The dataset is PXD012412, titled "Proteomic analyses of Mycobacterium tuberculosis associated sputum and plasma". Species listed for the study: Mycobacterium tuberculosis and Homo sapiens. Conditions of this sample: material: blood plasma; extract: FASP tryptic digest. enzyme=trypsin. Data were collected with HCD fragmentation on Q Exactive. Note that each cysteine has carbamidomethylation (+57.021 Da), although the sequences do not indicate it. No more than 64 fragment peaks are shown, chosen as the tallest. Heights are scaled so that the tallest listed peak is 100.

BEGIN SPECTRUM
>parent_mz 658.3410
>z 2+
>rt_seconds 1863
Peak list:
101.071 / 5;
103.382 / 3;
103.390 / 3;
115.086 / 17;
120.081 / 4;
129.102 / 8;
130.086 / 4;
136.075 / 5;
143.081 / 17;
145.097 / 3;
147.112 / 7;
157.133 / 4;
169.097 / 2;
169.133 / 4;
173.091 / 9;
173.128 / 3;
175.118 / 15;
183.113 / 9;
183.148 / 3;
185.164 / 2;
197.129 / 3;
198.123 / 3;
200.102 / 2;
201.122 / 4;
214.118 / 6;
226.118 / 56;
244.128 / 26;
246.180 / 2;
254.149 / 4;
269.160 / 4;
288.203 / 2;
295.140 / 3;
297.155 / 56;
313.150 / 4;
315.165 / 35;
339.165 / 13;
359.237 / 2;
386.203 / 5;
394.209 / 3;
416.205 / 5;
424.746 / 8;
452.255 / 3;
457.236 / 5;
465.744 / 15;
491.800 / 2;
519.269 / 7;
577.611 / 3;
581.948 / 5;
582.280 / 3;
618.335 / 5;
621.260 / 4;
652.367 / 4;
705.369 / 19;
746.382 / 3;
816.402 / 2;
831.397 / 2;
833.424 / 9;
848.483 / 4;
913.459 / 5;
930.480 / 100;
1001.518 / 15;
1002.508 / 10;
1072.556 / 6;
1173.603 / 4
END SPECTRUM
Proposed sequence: (carb)-VTAAPQSVCALR
Confidence: 0.90
Monoisotopic mass: 1314.6714 Da
Mass error: -3.0 ppm
Share of listed intensity explained: 73%
Backbone bonds with an ion: 11 of 11
From protein: Alpha-2-macroglobulin (A2M, P01023)
Residues: 587-598
Organism: Homo sapiens
Order not fixed by the main ion series: none
Explained peaks: 930.480 = y8, 297.155 = b3-H2O, 226.118 = b2-H2O, 315.165 = b3, 244.128 = b2, 705.369 = y6, 115.086 = a1, 143.081 = b1, 465.744 = y8++, 1001.518 = y9, 175.118 = y1, 173.091 = internal TA, 833.424 = y7, 519.269 = y4, 1072.556 = y10, 101.071 = immonium Q, 386.203 = b4, 618.335 = y5, 913.459 = y8-NH3, 313.150 = internal PQS, 1173.603 = y11, 145.097 = internal TA-CO, 295.140 = internal PQS-H2O, 169.097 = internal AP, 288.203 = y2, 816.402 = y7-NH3, 359.237 = y3